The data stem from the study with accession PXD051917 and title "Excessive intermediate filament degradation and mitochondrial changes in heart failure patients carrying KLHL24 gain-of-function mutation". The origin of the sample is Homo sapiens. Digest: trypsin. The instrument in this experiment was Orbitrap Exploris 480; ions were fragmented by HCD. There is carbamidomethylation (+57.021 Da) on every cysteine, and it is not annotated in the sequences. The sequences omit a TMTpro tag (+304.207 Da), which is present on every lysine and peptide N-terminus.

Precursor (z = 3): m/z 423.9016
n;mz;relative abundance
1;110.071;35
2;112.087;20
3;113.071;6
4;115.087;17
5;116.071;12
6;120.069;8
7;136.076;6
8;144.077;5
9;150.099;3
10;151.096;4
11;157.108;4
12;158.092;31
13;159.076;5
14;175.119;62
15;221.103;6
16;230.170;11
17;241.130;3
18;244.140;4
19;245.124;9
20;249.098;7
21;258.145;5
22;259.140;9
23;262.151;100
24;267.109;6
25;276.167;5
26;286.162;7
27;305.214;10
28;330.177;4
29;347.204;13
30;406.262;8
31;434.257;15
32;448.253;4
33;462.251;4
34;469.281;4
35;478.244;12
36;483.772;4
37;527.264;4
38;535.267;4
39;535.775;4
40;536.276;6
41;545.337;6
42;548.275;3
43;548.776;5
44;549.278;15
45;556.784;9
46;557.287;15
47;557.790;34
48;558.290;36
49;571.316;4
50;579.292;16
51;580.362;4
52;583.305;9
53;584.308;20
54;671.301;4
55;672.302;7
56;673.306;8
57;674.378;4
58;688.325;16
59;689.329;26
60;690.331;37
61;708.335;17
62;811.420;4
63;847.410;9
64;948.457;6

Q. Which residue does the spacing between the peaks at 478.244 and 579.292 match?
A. Gap of 101.048 observed, consistent with residue mass 101.048 for threonine (T).

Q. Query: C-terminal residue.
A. Arginine, R.

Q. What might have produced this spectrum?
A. TRETMATR
Probability: 0.99

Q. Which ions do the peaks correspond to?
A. 175.119 (y1 +R) | 276.167 (y2 +T) | 347.204 (y3 +A) | 478.244 (y4 +M) | 579.292 (y5 +T) | 708.335 (y6 +E) | 406.262 (b1 +T) | 462.251 (b5 2+) | 157.108 (y1-H2O) | 158.092 (y1-NH3) | 259.140 (y2-NH3) | 330.177 (y3-NH3) | 690.331 (y6-H2O) | 847.410 (y7-NH3) | 545.337 (b2-NH3) | 674.378 (b3-NH3) | 112.087 (immonium R-NH3) | 305.214 (tag ion)

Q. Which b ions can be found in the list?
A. b1 and b5.